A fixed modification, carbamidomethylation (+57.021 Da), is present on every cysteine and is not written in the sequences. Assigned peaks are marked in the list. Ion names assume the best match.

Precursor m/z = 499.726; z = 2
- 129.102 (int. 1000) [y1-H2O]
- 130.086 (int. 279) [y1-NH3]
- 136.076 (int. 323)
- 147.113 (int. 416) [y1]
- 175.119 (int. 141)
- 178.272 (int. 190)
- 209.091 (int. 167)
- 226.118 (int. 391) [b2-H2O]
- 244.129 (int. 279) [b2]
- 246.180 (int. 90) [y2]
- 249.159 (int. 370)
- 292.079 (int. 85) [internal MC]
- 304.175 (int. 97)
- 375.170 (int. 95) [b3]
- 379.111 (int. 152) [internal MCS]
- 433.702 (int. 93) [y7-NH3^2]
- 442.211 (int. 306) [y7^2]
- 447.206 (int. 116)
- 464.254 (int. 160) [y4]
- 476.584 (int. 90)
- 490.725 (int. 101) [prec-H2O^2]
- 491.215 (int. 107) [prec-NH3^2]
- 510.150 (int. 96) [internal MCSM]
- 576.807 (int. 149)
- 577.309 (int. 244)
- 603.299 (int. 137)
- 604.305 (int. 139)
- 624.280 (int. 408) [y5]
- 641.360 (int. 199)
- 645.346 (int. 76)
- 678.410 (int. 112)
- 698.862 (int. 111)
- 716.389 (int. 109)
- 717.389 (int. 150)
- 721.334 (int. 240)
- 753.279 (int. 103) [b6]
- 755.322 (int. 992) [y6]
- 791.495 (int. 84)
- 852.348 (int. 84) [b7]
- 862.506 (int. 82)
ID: DKMCSMVK (99%)
Chemical formula: C39H71N11O13S3
Theoretical neutral mass: 997.4395 Da
Intensity explained: 61%
Cleavages seen: 6 of 7
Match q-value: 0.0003
Stretches of unproven order: S5-M6

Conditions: The sample material stems from Mus musculus. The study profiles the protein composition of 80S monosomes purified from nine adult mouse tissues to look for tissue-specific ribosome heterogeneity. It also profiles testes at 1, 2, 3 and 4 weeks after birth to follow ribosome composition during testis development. Proteins were digested with trypsin. Fragmentation was carried out by HCD, with Orbitrap Fusion Lumos as the instrument.